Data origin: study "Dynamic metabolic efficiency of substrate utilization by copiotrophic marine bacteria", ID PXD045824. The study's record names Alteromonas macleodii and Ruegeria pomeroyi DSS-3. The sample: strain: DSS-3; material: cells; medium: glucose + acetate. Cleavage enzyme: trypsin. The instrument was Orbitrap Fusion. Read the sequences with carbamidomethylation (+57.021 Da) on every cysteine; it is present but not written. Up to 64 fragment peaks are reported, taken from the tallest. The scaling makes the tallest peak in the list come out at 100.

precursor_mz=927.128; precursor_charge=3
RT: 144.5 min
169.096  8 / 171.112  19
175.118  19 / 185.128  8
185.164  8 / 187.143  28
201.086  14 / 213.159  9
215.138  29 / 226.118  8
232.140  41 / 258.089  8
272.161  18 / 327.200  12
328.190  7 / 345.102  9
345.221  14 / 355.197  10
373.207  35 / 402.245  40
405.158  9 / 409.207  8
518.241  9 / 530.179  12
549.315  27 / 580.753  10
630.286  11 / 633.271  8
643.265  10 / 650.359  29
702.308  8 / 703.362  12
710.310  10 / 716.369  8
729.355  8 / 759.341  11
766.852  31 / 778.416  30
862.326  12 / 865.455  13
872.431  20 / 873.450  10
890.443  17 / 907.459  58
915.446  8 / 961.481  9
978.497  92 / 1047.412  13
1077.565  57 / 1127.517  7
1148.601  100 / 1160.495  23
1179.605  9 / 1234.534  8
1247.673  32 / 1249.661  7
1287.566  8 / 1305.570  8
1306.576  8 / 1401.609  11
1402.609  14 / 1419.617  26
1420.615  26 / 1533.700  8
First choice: TLGTPCFIDNDANLVAVAEQTFGLGR (prob. 0.99)
Calculated monoisotopic mass: 2778.3647 Da | Bonds covered: 20 of 25 | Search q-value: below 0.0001 | Measured neutral mass: 2778.362 Da
Peak identities:
internal-LG	171.112
y1	175.118
internal-LV-CO	185.164
a2	187.143
internal-AE	201.086
internal-LV	213.159
b2	215.138
y2	232.140
internal-PC	258.089
b3	272.161
internal-NLV	327.200
internal-DND	345.102
y3	345.221
b4-H2O	355.197
b4	373.207
y4	402.245
internal-PCF	405.158
internal-PCFI	518.241
y5	549.315
b6	630.286
internal-PCFID	633.271
y6	650.359
b7-H2O	759.341
y7	778.416
b8-H2O	872.431
b8	890.443
y8	907.459
y9	978.497
y10	1077.565
y11	1148.601
b11	1234.534
y12	1247.673
b12-H2O	1287.566
b12	1305.570
b12 iso1	1306.576
b13-H2O	1401.609
b13-H2O iso1	1402.609
b13	1419.617
b13 iso1	1420.615